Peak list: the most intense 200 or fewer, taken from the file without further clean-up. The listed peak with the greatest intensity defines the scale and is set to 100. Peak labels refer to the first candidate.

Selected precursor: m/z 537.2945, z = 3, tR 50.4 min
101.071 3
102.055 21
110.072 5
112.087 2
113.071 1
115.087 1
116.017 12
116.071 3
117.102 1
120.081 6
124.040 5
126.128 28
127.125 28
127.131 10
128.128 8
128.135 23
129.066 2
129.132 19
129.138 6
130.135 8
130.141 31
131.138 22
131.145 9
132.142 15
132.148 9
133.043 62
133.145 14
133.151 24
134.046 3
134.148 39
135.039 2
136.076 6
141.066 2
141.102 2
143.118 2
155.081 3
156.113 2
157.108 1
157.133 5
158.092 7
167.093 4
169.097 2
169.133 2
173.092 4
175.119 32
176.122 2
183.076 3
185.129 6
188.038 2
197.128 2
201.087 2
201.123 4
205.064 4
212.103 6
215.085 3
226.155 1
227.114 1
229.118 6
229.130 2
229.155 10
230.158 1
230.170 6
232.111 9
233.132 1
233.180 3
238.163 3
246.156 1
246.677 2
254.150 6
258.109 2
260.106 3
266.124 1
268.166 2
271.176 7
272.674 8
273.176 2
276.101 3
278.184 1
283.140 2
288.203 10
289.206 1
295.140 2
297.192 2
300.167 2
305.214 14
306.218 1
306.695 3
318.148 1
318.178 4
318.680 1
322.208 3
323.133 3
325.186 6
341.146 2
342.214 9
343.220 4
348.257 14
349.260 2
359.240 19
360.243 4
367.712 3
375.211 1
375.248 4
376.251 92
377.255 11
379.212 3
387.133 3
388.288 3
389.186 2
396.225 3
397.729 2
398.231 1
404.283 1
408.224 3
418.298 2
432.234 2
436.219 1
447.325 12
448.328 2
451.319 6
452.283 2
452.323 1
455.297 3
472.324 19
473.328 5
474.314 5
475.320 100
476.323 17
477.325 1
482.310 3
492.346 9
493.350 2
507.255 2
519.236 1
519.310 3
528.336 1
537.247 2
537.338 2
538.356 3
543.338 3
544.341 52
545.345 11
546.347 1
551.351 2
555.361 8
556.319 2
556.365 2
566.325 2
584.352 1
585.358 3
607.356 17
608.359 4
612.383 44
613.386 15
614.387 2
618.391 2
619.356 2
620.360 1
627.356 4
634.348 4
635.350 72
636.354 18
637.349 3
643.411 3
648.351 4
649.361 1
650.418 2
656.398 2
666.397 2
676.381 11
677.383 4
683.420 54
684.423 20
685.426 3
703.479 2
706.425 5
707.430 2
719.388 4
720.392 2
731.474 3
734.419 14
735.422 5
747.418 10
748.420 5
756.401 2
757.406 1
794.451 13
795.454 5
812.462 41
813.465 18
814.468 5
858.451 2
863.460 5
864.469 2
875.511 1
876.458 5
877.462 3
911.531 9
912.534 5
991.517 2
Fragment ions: 101.07 internal AG-CO, 102.06 imm. E, 112.09 imm. R-NH3, 126.13 tag reporter, 127.13 tag reporter, 127.13 tag reporter, 128.13 tag reporter, 128.14 tag reporter, 129.07 internal AG, 129.13 tag reporter, 129.14 tag reporter, 130.14 tag reporter, 130.14 tag reporter, 131.14 tag reporter, 131.15 tag reporter, 132.14 tag reporter, 132.15 tag reporter, 133.04 imm. C(cam), 133.15 tag reporter, 133.15 tag reporter, 134.05 imm. C(cam) iso1, 134.15 tag reporter, 157.11 y1-H2O, 157.13 internal IA-CO, 158.09 y1-NH3, 173.09 internal EA-CO, 175.12 y1, 176.12 y1 iso1, 183.08 internal EA-H2O, 185.13 internal IA, 201.09 internal EA, 201.12 internal VE-CO, 205.06 internal GM[Oxidation], 229.12 internal VE, 232.11 internal VC[Carbamidomethyl]-CO, 258.11 internal EAG, 260.11 internal VC[Carbamidomethyl], 271.18 y2-NH3, 276.10 internal AGM[Oxidation], 288.20 y2, 289.21 y2 iso1, 305.21 whole tag, 306.22 whole tag iso1, 318.15 internal GM[Oxidation]I, 342.21 y3-NH3, 343.22 y3-NH3 iso1, 348.26 a1, 349.26 a1 iso1, 359.24 y3, 360.24 y3 iso1, 376.25 b1, 377.26 b1 iso1, 389.19 internal AGM[Oxidation]I, 447.33 a2, 448.33 a2 iso1, 455.30 y4-NH3, 472.32 y4, 473.33 y4 iso1, 475.32 b2, 476.32 b2 iso1, 477.33 b2 iso2, 555.36 y5-CH4SO, 556.37 y5-CH4SO iso1, 607.36 a3, 608.36 a3 iso1, 612.38 y6-CH4SO, 613.39 y6-CH4SO iso1, 614.39 y6-CH4SO iso2, 619.36 y5, 620.36 y5 iso1, 635.35 b3, 636.35 b3 iso1, 676.38 y6, 677.38 y6 iso1, 683.42 y7-CH4SO, 684.42 y7-CH4SO iso1, 685.43 y7-CH4SO iso2, 706.43 a4, 707.43 a4 iso1, 734.42 b4, 735.42 b4 iso1, 747.42 y7, 748.42 y7 iso1, 812.46 y8-CH4SO, 813.47 y8-CH4SO iso1, 814.47 y8-CH4SO iso2, 858.45 y8-H2O, 863.46 b5, 864.47 b5 iso1, 876.46 y8, 877.46 y8 iso1, 911.53 y9-CH4SO, 912.53 y9-CH4SO iso1, 991.52 b7
Best candidate: [TMTpro]-AVC[Carbamidomethyl]VEAGM[Oxidation]IALR - high, 99%
PTMs: a TMTpro tag on the N-terminus, carbamidomethylation on C3 and oxidation on M8
Molecular formula: C62[13C]7H121N17[15N]2O20S2
Calculated mass: 1608.8652 Da
Error: -2.2 ppm
Cleavages seen: 11 of 11
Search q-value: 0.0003
Source protein: 26S proteasome regulatory subunit 6A (PSMC3, P17980)
Organism: Homo sapiens
Neutral mass: 1608.862 Da

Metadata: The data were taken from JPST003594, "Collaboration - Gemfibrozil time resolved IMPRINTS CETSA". organism=Homo sapiens. Time-resolved IMPRINTS-CETSA (thermal shift proteomics) study of PC3 prostate cancer cells treated with 1 mM gemfibrozil, to find proteins whose thermal stability changes over time after treatment. DMSO control and four treatment times (30 min, 2 h, 6 h, 12 h) in three biological replicates were TMT16-multiplexed per heating temperature and fractionated before LC-MS. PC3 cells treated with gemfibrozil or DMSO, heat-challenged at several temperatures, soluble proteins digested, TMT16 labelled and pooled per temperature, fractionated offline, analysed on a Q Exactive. Sample details: strain: PC3; fraction: 12. Cleaved with trypsin. Precursors were fragmented using HCD; instrument: Q Exactive.